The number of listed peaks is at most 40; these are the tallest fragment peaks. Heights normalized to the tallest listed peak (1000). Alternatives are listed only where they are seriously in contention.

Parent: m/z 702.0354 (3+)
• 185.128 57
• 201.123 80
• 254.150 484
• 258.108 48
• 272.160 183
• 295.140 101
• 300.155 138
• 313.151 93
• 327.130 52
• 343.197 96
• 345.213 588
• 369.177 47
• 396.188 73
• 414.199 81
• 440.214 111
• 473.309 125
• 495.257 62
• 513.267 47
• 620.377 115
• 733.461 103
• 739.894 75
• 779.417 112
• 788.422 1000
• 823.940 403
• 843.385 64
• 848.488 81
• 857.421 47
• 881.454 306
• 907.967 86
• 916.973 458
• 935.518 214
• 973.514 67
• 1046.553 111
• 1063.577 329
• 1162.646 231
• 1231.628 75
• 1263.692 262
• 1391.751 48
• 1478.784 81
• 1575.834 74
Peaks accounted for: 185.128 = internal IA, 201.123 = internal SI, 254.150 = b3-H2O, 258.108 = internal ADA, 272.160 = b3, 295.140 = internal PSQ-H2O, 300.155 = internal IAD, 313.151 = internal PSQ, 343.197 = b4, 345.213 = y3, 414.199 = internal PSQT, 440.214 = b5-H2O, 473.309 = y4, 513.267 = internal PSQTV, 620.377 = y5, 733.461 = y6, 739.894 = y13^2+, 779.417 = y14-H2O^2+, 788.422 = y14^2+, 823.940 = y15^2+, 848.488 = y7, 881.454 = y16^2+, 907.967 = y17-H2O^2+, 916.973 = y17^2+, 935.518 = y8, 973.514 = y18^2+, 1046.553 = y9-NH3, 1063.577 = y9, 1162.646 = y10, 1263.692 = y11, 1391.751 = y12, 1478.784 = y13, 1575.834 = y14
Ranking: {"ASIADAPSQTVQSDIFKPTK": "99%"}
Theoretical neutral mass: 2103.0848 Da
Backbone bonds with an ion: 16 of 19
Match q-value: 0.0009
Taxon: Chaetomium thermophilum
Measured neutral mass: 2103.084 Da
Order taken from the database: A1-S2, P18-K20

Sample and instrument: This one is from Thermochaetoides thermophila. Sample details: material: purified mitochondrial complex I. Peptides were produced with trypsin as the protease. The spectra come from Orbitrap Fusion Lumos, and fragmentation was by HCD.